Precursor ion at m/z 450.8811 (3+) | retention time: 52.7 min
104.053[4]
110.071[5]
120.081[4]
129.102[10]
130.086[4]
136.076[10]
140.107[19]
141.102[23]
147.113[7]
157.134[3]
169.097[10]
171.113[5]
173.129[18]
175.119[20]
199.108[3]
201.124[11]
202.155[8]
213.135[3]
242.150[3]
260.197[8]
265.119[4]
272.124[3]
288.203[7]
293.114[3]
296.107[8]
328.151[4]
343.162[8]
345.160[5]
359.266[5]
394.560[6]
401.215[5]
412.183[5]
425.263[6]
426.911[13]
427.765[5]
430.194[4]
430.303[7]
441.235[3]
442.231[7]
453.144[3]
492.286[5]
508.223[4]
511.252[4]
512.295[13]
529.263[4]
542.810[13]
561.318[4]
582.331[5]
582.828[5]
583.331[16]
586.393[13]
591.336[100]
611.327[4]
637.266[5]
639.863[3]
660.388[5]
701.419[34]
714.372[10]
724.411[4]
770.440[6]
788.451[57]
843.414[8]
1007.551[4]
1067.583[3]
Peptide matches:
#1 K[Propionyl]C[Carbamidomethyl]YEMASHLR [90%]
Chemical formula: C57H91N17O17S2
Calculated mass: 1349.6220 Da
Precursor mass error: -0.4 ppm
Cleavages seen: 8 of 9
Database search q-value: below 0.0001
Protein: Profilin-1 (PFN1, P07737)
Protein positions: 127-136
Organism: Homo sapiens
Precursor neutral mass: 1349.621 Da
Order taken from the database: K1-C2
Fragment annotation:
104.053[4] "immonium M"
110.071[5] "immonium H"
120.081[4] "n/a"
129.102[10] "n/a"
130.086[4] "n/a"
136.076[10] "immonium Y"
140.107[19] "n/a"
141.102[23] "n/a"
147.113[7] "n/a"
157.134[3] "a1"
169.097[10] "n/a"
171.113[5] "n/a"
173.129[18] "n/a"
175.119[20] "y1"
199.108[3] "n/a"
201.124[11] "n/a"
202.155[8] "n/a"
213.135[3] "y3^2"
242.150[3] "n/a"
260.197[8] "n/a"
265.119[4] "n/a"
272.124[3] "n/a"
288.203[7] "y2"
293.114[3] "n/a"
296.107[8] "n/a"
328.151[4] "n/a"
343.162[8] "n/a"
345.160[5] "b2"
359.266[5] "n/a"
394.560[6] "n/a"
401.215[5] "n/a"
412.183[5] "n/a"
425.263[6] "y3"
426.911[13] "n/a"
427.765[5] "n/a"
430.194[4] "n/a"
430.303[7] "n/a"
441.235[3] "n/a"
442.231[7] "n/a"
453.144[3] "n/a"
492.286[5] "n/a"
508.223[4] "b3"
511.252[4] "n/a"
512.295[13] "y4"
529.263[4] "n/a"
542.810[13] "n/a"
561.318[4] "n/a"
582.331[5] "n/a"
582.828[5] "n/a"
583.331[16] "y5"
586.393[13] "n/a"
591.336[100] "n/a"
611.327[4] "n/a"
637.266[5] "b4"
639.863[3] "n/a"
660.388[5] "n/a"
701.419[34] "n/a"
714.372[10] "y6"
724.411[4] "n/a"
770.440[6] "n/a"
788.451[57] "n/a"
843.414[8] "y7"
1007.551[4] "n/a"
1067.583[3] "n/a"

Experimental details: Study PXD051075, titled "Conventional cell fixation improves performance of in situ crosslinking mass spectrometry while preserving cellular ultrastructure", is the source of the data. The study's record names Escherichia coli and Homo sapiens. Experimental condition: strain: A549; material: cells; treatment: 4% formaldehyde fixation; dose: 1 mM labeling reagent; time: 30 min labeling; medium: Ham's F-12K with 10% FBS. Protease used: trypsin. The mass spectrometer used was Orbitrap Eclipse, with HCD as the fragmentation method.